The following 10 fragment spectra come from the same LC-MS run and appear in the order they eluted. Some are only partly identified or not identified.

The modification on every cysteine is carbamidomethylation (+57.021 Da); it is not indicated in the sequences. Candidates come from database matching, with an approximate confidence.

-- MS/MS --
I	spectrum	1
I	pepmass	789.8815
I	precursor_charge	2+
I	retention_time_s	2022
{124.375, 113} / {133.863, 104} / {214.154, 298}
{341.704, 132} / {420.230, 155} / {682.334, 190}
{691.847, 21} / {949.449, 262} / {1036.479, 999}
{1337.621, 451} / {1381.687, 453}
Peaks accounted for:
949.449: y8+
1036.479: y9+ +S
1337.621: y12+ +SDV
214.154: a2+
Proposed peptide: QISDVSACNLQTSR (0.60)

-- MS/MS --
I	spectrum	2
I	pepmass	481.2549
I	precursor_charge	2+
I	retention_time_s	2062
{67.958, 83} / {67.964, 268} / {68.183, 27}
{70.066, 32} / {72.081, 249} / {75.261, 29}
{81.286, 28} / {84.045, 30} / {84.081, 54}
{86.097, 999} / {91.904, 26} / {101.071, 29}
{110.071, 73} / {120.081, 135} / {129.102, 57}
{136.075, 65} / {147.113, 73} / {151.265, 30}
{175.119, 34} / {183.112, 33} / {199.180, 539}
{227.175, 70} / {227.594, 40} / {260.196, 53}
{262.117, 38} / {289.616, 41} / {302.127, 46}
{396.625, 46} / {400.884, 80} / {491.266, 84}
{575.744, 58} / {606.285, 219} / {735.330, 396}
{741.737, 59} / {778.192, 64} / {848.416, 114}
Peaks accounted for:
147.113: y1+ +K
260.196: y2+ +I
491.266: y4+ +AC
606.285: y5+ +D
735.330: y6+ +E
848.416: y7+ +L
227.175: b2+ +LL
129.102: y1-H2O+
199.180: a2+
84.045: Imm-E-H2O
84.081: Imm-K-NH3
86.097: Imm-L/I
Proposed peptide: LLEDACIK (0.99)
PTMs: only the fixed ones; Chemical formula: C41H72N10O14S; Bonds covered: 6 of 7

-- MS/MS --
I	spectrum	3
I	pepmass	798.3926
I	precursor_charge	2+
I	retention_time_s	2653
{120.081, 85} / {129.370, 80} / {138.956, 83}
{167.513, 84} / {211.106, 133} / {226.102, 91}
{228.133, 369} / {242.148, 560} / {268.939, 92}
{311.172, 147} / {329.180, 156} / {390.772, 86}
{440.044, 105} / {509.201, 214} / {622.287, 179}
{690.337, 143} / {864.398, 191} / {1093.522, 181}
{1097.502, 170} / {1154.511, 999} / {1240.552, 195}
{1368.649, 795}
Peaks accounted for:
509.201: y4+
622.287: y5+ +I
1097.502: y9+
1154.511: y10+ +G
1368.649: y12+ +TL
228.133: b2+ +VQ
329.180: b3+ +T
211.106: b2-NH3+
311.172: b3-H2O+
Proposed peptide: VQTLGCTTIICSDK (0.90)
PTMs: only the fixed ones; Chemical formula: C65H114N18O24S2; Bonds covered: 6 of 13

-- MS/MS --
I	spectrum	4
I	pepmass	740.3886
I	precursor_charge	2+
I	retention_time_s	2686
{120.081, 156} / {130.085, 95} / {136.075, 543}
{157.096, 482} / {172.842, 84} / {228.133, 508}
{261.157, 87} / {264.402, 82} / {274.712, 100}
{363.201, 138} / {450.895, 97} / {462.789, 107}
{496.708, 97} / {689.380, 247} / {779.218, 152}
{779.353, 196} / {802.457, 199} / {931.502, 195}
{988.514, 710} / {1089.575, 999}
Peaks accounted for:
689.380: y6+
802.457: y7+ +I
931.502: y8+ +E
988.514: y9+ +G
1089.575: y10+ +T
157.096: b2+ +VG
228.133: b3+ +A
130.085: y1-NH3+
136.075: Imm-Y
Proposed peptide: VGAYTGEISVEQVK (0.99)
PTMs: none; Chemical formula: C65H106N16O23; Bonds covered: 7 of 13; Species: Paramecium tetraurelia

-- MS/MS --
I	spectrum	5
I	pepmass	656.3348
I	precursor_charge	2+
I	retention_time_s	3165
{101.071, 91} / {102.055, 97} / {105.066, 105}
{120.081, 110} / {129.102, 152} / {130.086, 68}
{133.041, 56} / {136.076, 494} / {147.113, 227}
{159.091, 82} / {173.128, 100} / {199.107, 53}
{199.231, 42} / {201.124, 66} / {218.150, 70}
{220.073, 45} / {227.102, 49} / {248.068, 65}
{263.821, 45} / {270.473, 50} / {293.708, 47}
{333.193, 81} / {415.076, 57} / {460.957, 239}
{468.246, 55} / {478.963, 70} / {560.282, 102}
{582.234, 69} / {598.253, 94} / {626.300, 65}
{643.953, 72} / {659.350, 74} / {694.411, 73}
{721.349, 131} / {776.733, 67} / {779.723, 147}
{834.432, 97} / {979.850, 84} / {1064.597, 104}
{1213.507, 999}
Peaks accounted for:
147.113: y1+ +K
218.150: y2+ +A
468.246: y4+ +SY
694.411: y6+ +LL
1064.597: y9+ +QEL
248.068: b2+ +SC
129.102: y1-H2O+
130.086: y1-NH3+
201.124: y2-NH3+
220.073: a2+
101.071: Imm-Q
102.055: Imm-E
133.041: Imm-C(cam)
136.076: Imm-Y
Proposed peptide: SCQELLLSYAK (0.99)
PTMs: only the fixed ones; Chemical formula: C57H94N14O19S; Bonds covered: 5 of 10

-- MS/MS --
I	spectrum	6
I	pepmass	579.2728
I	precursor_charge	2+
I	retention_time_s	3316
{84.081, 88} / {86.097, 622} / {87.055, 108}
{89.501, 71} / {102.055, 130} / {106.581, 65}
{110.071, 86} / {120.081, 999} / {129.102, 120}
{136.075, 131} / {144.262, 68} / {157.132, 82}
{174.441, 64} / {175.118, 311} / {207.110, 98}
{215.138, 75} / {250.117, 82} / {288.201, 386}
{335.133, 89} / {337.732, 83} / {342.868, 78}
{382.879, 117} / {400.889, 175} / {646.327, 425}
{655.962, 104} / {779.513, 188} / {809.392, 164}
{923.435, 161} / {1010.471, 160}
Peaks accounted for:
175.118: y1+ +R
288.201: y2+ +L
646.327: y5+ +GWD
809.392: y6+ +Y
923.435: y7+ +N
1010.471: y8+ +S
207.110: a2+
335.133: internal NYG
86.097: Imm-L/I
87.055: Imm-N
120.081: Imm-F
136.075: Imm-Y
Proposed peptide: FSNYGWDLR (0.99)
PTMs: none; Chemical formula: C54H72N14O15; Bonds covered: 6 of 8

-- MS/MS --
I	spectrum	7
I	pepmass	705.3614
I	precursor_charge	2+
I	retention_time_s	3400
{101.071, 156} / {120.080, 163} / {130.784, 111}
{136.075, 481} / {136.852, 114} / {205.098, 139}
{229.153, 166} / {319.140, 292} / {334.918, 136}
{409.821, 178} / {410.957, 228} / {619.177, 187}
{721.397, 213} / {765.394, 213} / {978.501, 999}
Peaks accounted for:
721.397: y6+
978.501: y8+ +EQ
205.098: b2+ +GF
319.140: b3+ +N
101.071: Imm-Q
120.080: Imm-F
136.075: Imm-Y
Proposed peptide: GFNIEQVNYAVR (0.90)
PTMs: none; Chemical formula: C63H96N18O19; Bonds covered: 4 of 11; Species: Paramecium tetraurelia

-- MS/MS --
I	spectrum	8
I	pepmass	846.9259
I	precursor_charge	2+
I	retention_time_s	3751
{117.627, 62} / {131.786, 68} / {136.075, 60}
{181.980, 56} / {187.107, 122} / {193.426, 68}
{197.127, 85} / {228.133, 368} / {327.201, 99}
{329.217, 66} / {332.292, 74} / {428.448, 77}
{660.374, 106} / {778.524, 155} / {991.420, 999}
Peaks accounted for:
991.420: y9+
228.133: b2+ +IN
327.201: b3+ +V
136.075: Imm-Y
Proposed peptide: INVVYIPCGDAALCK (0.60)

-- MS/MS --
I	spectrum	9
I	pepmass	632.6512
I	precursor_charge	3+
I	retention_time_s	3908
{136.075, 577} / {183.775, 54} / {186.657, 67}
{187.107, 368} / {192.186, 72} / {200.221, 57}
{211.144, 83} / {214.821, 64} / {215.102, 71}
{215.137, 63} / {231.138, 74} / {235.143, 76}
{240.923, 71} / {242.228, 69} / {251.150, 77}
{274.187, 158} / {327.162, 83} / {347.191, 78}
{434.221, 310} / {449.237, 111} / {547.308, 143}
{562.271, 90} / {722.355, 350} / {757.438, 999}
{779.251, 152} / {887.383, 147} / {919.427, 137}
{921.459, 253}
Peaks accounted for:
347.191: y3+ +AEK
434.221: y4+ +S
547.308: y5+ +I
757.438: y7+ +PI
251.150: b2+ +IH
887.383: b7-H2O+
211.144: internal PI
136.075: Imm-Y
Proposed peptide: IHFM(ox)LCSYAPIISAEK (0.90)
PTMs: oxidation on M4; Chemical formula: C86H134N20O24S2; Bonds covered: 5 of 15

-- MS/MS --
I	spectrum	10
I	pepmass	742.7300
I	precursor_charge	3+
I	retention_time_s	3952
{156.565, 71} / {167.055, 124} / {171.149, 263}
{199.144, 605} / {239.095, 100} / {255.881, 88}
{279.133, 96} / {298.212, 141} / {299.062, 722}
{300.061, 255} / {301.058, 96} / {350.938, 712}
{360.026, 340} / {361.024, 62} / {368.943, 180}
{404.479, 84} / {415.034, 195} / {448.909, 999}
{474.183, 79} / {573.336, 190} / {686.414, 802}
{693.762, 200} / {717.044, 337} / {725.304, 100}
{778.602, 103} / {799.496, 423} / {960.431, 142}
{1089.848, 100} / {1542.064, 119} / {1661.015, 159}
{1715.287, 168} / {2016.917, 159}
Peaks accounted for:
573.336: y5+
686.414: y6+ +L
799.496: y7+ +I
199.144: b2+ +VV
298.212: b3+ +V
171.149: a2+
Proposed peptide: VVVVGNPCNTNCLILANQIK (0.90)
PTMs: only the fixed ones; Chemical formula: C95H164N28O29S2; Bonds covered: 5 of 19

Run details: Species of origin: Paramecium tetraurelia. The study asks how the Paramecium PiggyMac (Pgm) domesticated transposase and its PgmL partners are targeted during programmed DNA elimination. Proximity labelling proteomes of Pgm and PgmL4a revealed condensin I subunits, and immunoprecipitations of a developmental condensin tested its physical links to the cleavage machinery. Proximity-labelled proteins separated in gel; plugs destained, reduced (DTT), alkylated (IAA), trypsin digested, ZipTip desalted; nano-LC C18 98-min gradient on Q Exactive Plus, positive mode, Top20 HCD DDA. The protease here was trypsin.